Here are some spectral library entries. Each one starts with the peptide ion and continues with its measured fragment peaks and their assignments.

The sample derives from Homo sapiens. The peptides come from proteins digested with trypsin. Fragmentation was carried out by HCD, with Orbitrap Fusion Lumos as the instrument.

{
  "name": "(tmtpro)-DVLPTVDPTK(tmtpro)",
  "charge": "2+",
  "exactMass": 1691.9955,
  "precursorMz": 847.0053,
  "msms": [[1538.886, 13.6], [1537.879, 11.5], [1536.879, 10.5], [1532.868, 15.3], [1531.873, 5.2], [1274.767, 5.4], [1175.700, 11.1], [1062.618, 43.3], [1061.615, 26.9, "y7"], [1045.592, 43.5], [1044.590, 29.0, "b7"], [930.565, 5.9], [929.563, 4.9, "b6"], [864.520, 4.3], [863.515, 3.9, "y5"], [838.501, 3.9], [831.497, 7.0], [830.494, 5.4, "b5"], [819.490, 6.2], [776.455, 8.4], [764.447, 14.2, "y4"], [748.416, 27.6], [695.396, 5.4], [649.420, 100.0, "y3"], [632.394, 66.6, "b3"], [604.399, 8.7, "a3"], [552.367, 4.9, "y2"], [519.310, 44.4, "b2"], [491.315, 7.4, "a2"], [451.320, 19.9, "y1"], [420.241, 43.2, "b1"], [413.203, 4.8, "PTVD internal"], [388.287, 4.5], [323.225, 6.4], [305.214, 12.3, "cleaved tag"], [233.180, 6.6], [230.170, 14.9], [178.408, 96.3], [156.076, 10.5], [110.071, 4.7]]
}
Conf.: 0.99

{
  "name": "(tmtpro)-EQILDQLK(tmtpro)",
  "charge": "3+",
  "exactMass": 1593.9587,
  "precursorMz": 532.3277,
  "msms": [[1031.569, 8.6, "b6"], [950.519, 3.2], [903.510, 20.0, "b5"], [879.482, 4.0], [807.490, 19.7, "y4"], [790.464, 3.3, "y4-NH3"], [788.484, 15.9, "b4"], [766.396, 10.4], [765.396, 3.9], [692.463, 9.6, "y3"], [675.437, 10.6, "y3-NH3"], [675.400, 92.0, "b3"], [674.399, 3.2], [658.374, 3.0, "b3-NH3"], [653.310, 5.3], [652.312, 5.1], [651.310, 2.7], [647.405, 16.2, "a3"], [564.404, 39.2, "y2"], [562.316, 100.0, "b2"], [561.313, 4.0], [534.321, 5.2, "a2"], [451.320, 93.0, "y1"], [451.283, 7.2], [450.318, 4.5], [434.257, 21.0, "b1"], [388.288, 4.0], [357.177, 4.4, "LDQ internal"], [342.202, 2.9, "ILD internal"], [338.204, 5.2], [337.730, 6.0], [305.214, 6.8, "cleaved tag"], [281.661, 5.6], [244.093, 10.2, "DQ internal"], [230.170, 5.3], [229.118, 8.9, "LD internal"], [227.066, 2.3], [197.128, 4.8], [178.413, 5.0], [178.407, 31.4]]
}
Conf.: 0.99